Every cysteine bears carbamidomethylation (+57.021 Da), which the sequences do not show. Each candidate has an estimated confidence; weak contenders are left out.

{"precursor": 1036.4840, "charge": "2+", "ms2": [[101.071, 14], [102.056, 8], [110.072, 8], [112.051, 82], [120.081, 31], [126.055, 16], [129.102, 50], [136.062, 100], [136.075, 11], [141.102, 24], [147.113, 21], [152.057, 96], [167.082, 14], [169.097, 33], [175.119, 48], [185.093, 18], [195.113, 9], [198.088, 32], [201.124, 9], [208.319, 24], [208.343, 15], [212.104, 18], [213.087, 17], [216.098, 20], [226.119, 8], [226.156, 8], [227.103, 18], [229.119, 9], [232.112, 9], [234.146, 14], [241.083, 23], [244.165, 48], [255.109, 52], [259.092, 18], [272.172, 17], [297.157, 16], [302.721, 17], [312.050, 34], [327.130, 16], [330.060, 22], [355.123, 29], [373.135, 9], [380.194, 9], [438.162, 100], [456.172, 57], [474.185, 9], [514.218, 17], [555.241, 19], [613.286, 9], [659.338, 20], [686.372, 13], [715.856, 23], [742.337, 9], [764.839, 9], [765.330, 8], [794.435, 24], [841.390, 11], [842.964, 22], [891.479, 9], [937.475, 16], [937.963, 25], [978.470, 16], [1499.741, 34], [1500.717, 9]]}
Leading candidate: EENTVPASEEVEVSADAAPK
Confidence in the match: 0.90
Other contenders: none in contention
PTMs: none; Formula: C86H138N22O37; Theoretical neutral mass: 2070.9593 Da; Mass error: -2.8 ppm; Measured neutral mass: 2070.953 Da; Peptide ends: one end was not made by the enzyme
Peak labels: {"456.172": "b4-H2O", "129.102": "y1-H2O", "244.165": "y2", "1499.741": "y15", "355.123": "b3-H2O", "241.083": "b2-H2O", "147.113": "y1", "659.338": "y7", "555.241": "b5-H2O", "259.092": "b2", "474.185": "b4", "373.135": "b3", "102.056": "a1", "226.156": "y2-H2O"}

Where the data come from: Source organism: Neurospora crassa. Conditions of this sample: strain: FGSC 2489; genotype: wild type; medium: Vogel's salts, pre-grown on 2% sucrose; treatment: D-glucose; dose: 2 mM; time: 2 minute; extract: IMAC phosphopeptide enrichment. The peptides come from proteins digested with trypsin. What were the spectra measured on? Q Exactive.